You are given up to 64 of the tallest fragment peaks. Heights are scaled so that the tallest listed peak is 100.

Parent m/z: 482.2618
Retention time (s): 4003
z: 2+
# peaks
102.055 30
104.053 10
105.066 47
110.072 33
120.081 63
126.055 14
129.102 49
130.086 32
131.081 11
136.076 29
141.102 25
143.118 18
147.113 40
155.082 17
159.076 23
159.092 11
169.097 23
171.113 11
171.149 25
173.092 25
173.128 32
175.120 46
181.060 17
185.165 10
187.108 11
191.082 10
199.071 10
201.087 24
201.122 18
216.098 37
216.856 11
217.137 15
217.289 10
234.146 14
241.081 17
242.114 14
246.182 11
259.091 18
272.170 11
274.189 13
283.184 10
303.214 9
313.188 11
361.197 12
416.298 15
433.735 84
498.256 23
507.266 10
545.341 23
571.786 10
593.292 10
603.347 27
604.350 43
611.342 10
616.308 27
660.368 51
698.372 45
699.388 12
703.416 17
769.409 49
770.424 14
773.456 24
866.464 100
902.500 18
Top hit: PPASIHWR
ID confidence: 0.99
Other candidates: none
Precursor error: +0.4 ppm; Share of listed intensity explained: 27%; From protein: Neural cell adhesion molecule 2 (NCAM2, O15394); Residues: 428-435; Taxon: Homo sapiens; Measured neutral mass: 962.509 Da; Stretches of unproven order: none
Identified fragments:
y7: 866.464
y7++: 433.735
y6: 769.409
y1: 175.120
y5: 698.372
Imm-H: 110.072
y3: 498.256
y2: 361.197
Imm-W: 159.092
y4: 611.342

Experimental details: Source organism: Homo sapiens. Protein digestion was performed with trypsin. Measured on Q Exactive HF (HCD).